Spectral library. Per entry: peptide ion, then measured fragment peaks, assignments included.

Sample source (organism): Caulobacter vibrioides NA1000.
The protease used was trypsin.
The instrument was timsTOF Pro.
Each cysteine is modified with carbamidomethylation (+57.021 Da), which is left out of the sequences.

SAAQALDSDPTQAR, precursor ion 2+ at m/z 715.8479
- 212.1031 : 5.6 [b3-H2O]
- 226.1166 : 5.6
- 246.1541 : 6.6 [y2]
- 271.1335 : 6.9
- 290.1169 : 4.6
- 298.1559 : 4.5
- 300.1361 : 4.4
- 307.1367 : 5.9
- 318.1780 : 8.6
- 323.1396 : 5.1
- 330.1795 : 11.4 [a4]
- 339.2047 : 4.6
- 358.1709 : 24.0 [b4]
- 358.1846 : 5.0
- 359.1953 : 4.4
- 365.1817 : 9.6
- 365.2200 : 5.0
- 370.1635 : 4.5
- 374.2176 : 10.4 [y3]
- 383.2020 : 5.6
- 384.1863 : 11.5
- 385.1959 : 6.5
- 394.1714 : 5.0
- 401.2169 : 10.5 [a5]
- 410.2086 : 4.4
- 411.2012 : 22.1 [b5-H2O]
- 412.1888 : 10.5
- 413.1840 : 5.2
- 429.2067 : 56.0 [b5]
- 432.2229 : 4.4
- 436.2185 : 9.6
- 443.2424 : 4.8
- 453.2030 : 8.4
- 497.2690 : 9.1
- 499.2509 : 8.9
- 501.7462 : 5.2 [y9^2+]
- 515.1831 : 5.3
- 515.2299 : 6.1
- 524.2772 : 5.6 [b6-H2O]
- 525.2698 : 10.6 [b6-NH3]
- 534.7097 : 5.9
- 542.2910 : 9.0 [b6]
- 572.3150 : 90.9 [y5]
- 573.4105 : 4.6
- 606.2871 : 5.4
- 613.2571 : 6.2
- 628.2878 : 6.0
- 635.7924 : 5.7
- 637.3165 : 18.1
- 657.3204 : 10.6 [b7]
- 672.3072 : 5.6
- 687.3414 : 51.4 [y6]
- 707.3333 : 6.7 [p-NH3^2+]
- 760.3081 : 4.5
- 774.3744 : 44.3 [y7]
- 872.3763 : 7.5 [y8-NH3]
- 889.4023 : 100.0 [y8]
- 891.4350 : 6.3
- 984.4734 : 6.8 [y9-H2O]
- 1002.4841 : 47.2 [y9]
- 1073.5210 : 81.5 [y10]
- 1183.5791 : 40.1 [y11-H2O]
- 1185.5654 : 5.0
- 1201.5845 : 32.4 [y11]
Certainty: 99%

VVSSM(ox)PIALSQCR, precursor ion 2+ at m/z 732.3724
- 268.1690 : 5.0 [b3-H2O]
- 282.1958 : 6.7
- 284.1251 : 6.6
- 286.1762 : 5.9 [b3]
- 304.1025 : 5.8
- 322.1043 : 4.7
- 327.2003 : 8.4
- 355.2017 : 12.9 [b4-H2O]
- 356.1950 : 10.0
- 365.2291 : 5.9
- 421.1764 : 11.7 [int(VSSM(ox))]
- 447.2288 : 3.6
- 449.1733 : 7.2
- 460.2831 : 4.2
- 463.2164 : 6.5 [y3]
- 465.2056 : 6.8
- 473.2496 : 10.8
- 484.2193 : 8.2
- 520.2457 : 4.5 [b5]
- 521.2452 : 10.7
- 532.2481 : 4.2
- 546.2846 : 6.7
- 546.7770 : 9.0
- 550.2427 : 16.0 [y4]
- 551.2704 : 3.0
- 551.7018 : 7.0
- 552.2381 : 10.3
- 603.2729 : 4.2
- 620.3151 : 5.7
- 629.3323 : 5.8
- 633.3033 : 8.9 [y11^2+]
- 663.3288 : 10.3 [y5]
- 677.3507 : 2.4
- 679.3016 : 9.0
- 691.8776 : 4.6
- 700.3676 : 5.1
- 701.3821 : 6.2
- 701.8729 : 4.2
- 725.2524 : 8.2
- 734.3534 : 17.2 [y6]
- 744.9033 : 8.0
- 745.9063 : 11.0
- 756.3964 : 5.5
- 771.3561 : 4.6
- 848.4348 : 5.3
- 851.5096 : 5.0
- 853.6782 : 5.4
- 895.0131 : 6.7
- 944.4989 : 100.0 [y8]
- 946.5255 : 5.1
- 947.5050 : 5.3
- 1001.5428 : 2.8 [b10]
- 1078.5229 : 5.8
- 1092.5476 : 6.1
- 1099.4836 : 3.8
- 1178.5764 : 2.5 [y10]
- 1189.6056 : 3.2
- 1201.6028 : 4.0 [y11-CH4SO]
- 1202.5801 : 5.5
- 1239.6665 : 3.5
- 1265.5824 : 4.4 [y11]
- 1266.5808 : 5.3 [y11 isotope]
- 1387.4615 : 6.8
- 1462.7374 : 27.2
Certainty: 99%

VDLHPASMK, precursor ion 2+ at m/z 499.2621
- 233.1404 : 7.5
- 251.1548 : 10.2
- 252.1481 : 6.7
- 256.1292 : 7.6 [int(PAS)]
- 286.1386 : 18.1
- 290.1439 : 6.7
- 317.1300 : 6.2
- 320.1547 : 7.0
- 336.1754 : 6.7
- 342.6844 : 7.2
- 351.8976 : 6.4
- 365.1819 : 8.3 [y3]
- 369.1405 : 5.4
- 369.1648 : 7.6
- 399.1420 : 10.0
- 406.1773 : 5.5
- 410.1830 : 6.4
- 414.1664 : 7.1
- 420.2474 : 5.6
- 436.2224 : 11.7 [y4]
- 437.2515 : 11.0 [a4]
- 438.1726 : 6.3
- 438.2492 : 14.8
- 441.2243 : 6.0
- 444.2231 : 5.4
- 445.7096 : 6.6
- 450.2255 : 11.2
- 455.2854 : 6.3
- 465.2441 : 29.8 [b4]
- 470.2297 : 5.9
- 491.7438 : 6.0
- 494.2191 : 5.6
- 497.3159 : 6.2
- 524.2300 : 6.1
- 533.2761 : 100.0 [y5]
- 533.3019 : 18.8
- 537.2907 : 7.0
- 571.5804 : 7.2
- 593.3297 : 7.2
- 600.3126 : 5.5
- 608.2852 : 6.0
- 614.3658 : 6.8
- 628.3275 : 6.8
- 652.3289 : 8.1 [y6-H2O]
- 653.3264 : 9.4
- 660.3139 : 6.6
- 670.3265 : 8.2 [y6]
- 702.3623 : 20.4 [b7-H2O]
- 720.3635 : 13.3 [b7]
- 721.4277 : 6.7
- 730.3619 : 6.0
- 731.3420 : 21.3
- 739.4473 : 6.3
- 754.3392 : 46.4
- 784.4366 : 5.6
- 810.4827 : 10.4
- 811.4563 : 6.0
- 812.4819 : 6.2
- 845.4299 : 5.7
- 852.4340 : 5.8
- 883.4444 : 22.3
- 887.4954 : 10.4
- 900.4577 : 11.7
- 998.5184 : 29.8
Certainty: 99%